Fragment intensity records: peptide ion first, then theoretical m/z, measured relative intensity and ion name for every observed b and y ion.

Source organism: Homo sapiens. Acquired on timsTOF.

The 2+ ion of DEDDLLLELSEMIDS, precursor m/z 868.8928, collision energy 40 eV
1149.57/296 = y10
1056.51/672 = b9
943.43/184 = b8
794.36/1000 = y7
360.10/888 = b3

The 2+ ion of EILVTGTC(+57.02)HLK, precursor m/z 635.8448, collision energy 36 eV
1028.56/426 = y9
915.47/383 = y8
816.40/1000 = y7
715.36/565 = y6
658.33/200 = y5
397.26/705 = y3

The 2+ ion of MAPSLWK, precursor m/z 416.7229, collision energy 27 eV
701.40/664 = y6
630.36/1000 = y5
533.31/228 = y4
446.28/525 = y3
333.19/693 = y2

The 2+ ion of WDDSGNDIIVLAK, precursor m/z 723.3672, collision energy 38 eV
1259.65/71 = y12
1144.62/452 = y11
1029.59/589 = y10
942.56/244 = y9
903.35/381 = b8
885.54/161 = y8
656.47/274 = y6
543.39/530 = y5
430.30/1000 = y4
331.23/292 = y3

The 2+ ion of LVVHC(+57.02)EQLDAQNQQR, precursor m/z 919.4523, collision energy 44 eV
1407.67/587 = b12
1389.62/363 = y11
1293.63/562 = b11
1229.59/475 = y10
1100.54/888 = y9
1094.53/688 = b9
979.50/825 = b8
972.49/413 = y8
866.42/500 = b7
859.40/587 = y7
744.37/375 = y6
738.36/500 = b6
673.34/125 = y5
609.32/1000 = b5
449.29/625 = b4
312.23/888 = b3

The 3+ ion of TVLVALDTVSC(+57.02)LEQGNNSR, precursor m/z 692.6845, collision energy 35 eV
1164.51/597 = y10
1077.47/819 = y9
917.44/278 = y8
804.36/736 = y7
712.42/125 = b7
675.32/875 = y6
413.28/1000 = b4

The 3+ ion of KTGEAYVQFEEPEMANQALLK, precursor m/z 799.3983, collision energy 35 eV
1372.68/24 = y12
1282.59/56 = b11
1243.64/135 = y11
1153.55/191 = b10
1114.59/355 = y10
1055.51/220 = y18(2+)
1024.51/138 = b9
1017.54/186 = y9
888.50/125 = y8
877.44/279 = b8
820.37/103 = b14(2+)
760.38/146 = y13(2+)
757.46/323 = y7
749.38/183 = b7
690.33/215 = b12(2+)
686.42/159 = y6
650.31/345 = b6
641.80/323 = b11(2+)
622.32/427 = y11(2+)
577.28/393 = b10(2+)
572.38/82 = y5
557.80/1000 = y10(2+)
512.76/204 = b9(2+)
487.25/241 = b5
444.32/305 = y4
439.22/284 = b8(2+)

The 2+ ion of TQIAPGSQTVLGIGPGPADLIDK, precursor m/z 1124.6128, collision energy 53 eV
1364.78/137 = y14
1266.71/305 = b13
1265.71/411 = y13
1153.62/295 = b12
1152.63/311 = y12
1096.60/347 = b11
1095.60/232 = y11
983.52/284 = b10
982.52/953 = y10
925.50/416 = y9
884.45/216 = b9
828.45/226 = y8
783.40/258 = b8
771.42/442 = y7
655.34/474 = b7
603.33/353 = y5
568.31/200 = b6
511.29/247 = b5
488.31/211 = y4
414.23/1000 = b4
343.20/790 = b3
262.14/716 = y2
230.11/568 = b2

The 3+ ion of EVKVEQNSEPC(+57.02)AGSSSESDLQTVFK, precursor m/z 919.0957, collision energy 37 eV
1371.62/485 = b12
1153.57/604 = y10
1085.98/485 = y20(2+)
1043.50/327 = b9
937.50/713 = y8
921.41/1000 = y17(2+)
856.89/901 = y16(2+)
735.44/465 = y6
713.38/940 = b6
686.31/416 = b12(2+)
585.32/446 = b5